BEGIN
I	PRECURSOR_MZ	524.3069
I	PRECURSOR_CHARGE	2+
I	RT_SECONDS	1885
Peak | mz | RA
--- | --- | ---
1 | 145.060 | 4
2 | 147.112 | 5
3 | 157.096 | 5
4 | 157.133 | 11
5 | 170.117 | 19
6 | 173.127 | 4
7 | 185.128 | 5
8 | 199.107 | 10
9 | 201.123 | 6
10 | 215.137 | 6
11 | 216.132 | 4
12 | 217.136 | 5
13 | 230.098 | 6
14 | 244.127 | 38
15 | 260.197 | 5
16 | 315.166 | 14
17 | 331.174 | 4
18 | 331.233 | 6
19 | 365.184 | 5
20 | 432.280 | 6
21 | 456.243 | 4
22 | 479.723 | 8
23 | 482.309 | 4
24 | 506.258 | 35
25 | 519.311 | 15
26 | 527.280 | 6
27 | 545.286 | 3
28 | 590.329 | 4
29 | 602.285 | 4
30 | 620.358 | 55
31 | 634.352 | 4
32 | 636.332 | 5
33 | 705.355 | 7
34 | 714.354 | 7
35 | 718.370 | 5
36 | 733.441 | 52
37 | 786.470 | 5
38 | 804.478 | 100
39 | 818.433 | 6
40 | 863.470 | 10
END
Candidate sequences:
1. SGVALTSTALK (99%)
PTMs: none; Chemical formula: C45H82N12O16; Explained intensity: 66%; Neutral mass: 1046.599 Da
Fragment matches: y8 804.478, y6 620.358, y7 733.441, b3 244.127, y5 519.311, b4 315.166, internal AL-CO 157.133, internal LT 215.137, y4 432.280, y3 331.233, internal AL 185.128, y1 147.112, internal GV 157.096, y8-H2O 786.470, y2 260.197, b2 145.060, a3 216.132

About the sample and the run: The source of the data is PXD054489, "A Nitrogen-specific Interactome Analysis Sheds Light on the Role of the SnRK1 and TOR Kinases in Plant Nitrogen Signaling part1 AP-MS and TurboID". Sample origin: Arabidopsis thaliana. AP-MS: IgG magnetic bead purification of GSrhino baits, on-bead Trypsin/Lys-C digest. PL-MS: TurboID biotinylation, streptavidin enrichment under denaturing conditions, on-bead digest plus acid elution. Nano-LC on 50 cm µPAC C18 column, Q Exactive DDA top5, positive mode. Sample details: strain: PSB-D cell culture; material: cell suspension culture cells. Proteins were cut into peptides with trypsin. The mass spectrometer was Q Exactive.